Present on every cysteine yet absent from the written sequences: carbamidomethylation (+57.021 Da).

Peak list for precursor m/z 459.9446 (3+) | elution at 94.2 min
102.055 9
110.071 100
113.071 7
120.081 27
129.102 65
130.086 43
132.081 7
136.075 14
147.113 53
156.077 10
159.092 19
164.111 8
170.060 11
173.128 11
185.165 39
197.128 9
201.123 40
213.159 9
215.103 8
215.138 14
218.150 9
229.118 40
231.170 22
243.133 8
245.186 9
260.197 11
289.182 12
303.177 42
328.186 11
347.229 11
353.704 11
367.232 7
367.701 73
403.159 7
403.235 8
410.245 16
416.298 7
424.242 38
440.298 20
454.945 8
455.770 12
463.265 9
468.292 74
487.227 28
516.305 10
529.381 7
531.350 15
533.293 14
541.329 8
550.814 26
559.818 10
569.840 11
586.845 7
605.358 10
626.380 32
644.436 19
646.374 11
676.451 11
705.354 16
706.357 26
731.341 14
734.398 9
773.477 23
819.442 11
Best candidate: RTPLHEIALSIK
ID confidence: 99%
Molecular formula: C62H108N18O17
Calculated mass: 1376.8140 Da
Precursor mass error: -1.5 ppm
Backbone bonds with an ion: 7 of 11
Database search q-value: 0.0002
Protein: ATP-dependent RNA helicase A (DHX9, Q08211)
Species: Homo sapiens
Specificity: one end was not made by the enzyme
What each peak is:
imm. H	110.071
b4	468.292
b6²⁺	367.701
y1-H2O	129.102
y1	147.113
y1-NH3	130.086
b5²⁺	303.177
LS internal	201.123
b7²⁺	424.242
b10-H2O²⁺	550.814
y7	773.477
a4	440.298
y6	644.436
y5	531.350
EI-CO internal	215.138
y8²⁺	455.770
LS-CO internal	173.128
y3	347.229
y2	260.197
b9²⁺	516.305
b10²⁺	559.818
imm. E	102.055
b6	734.398
EI internal	243.133

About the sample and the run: Derived from Homo sapiens. The protease used was trypsin. Acquired with HCD fragmentation.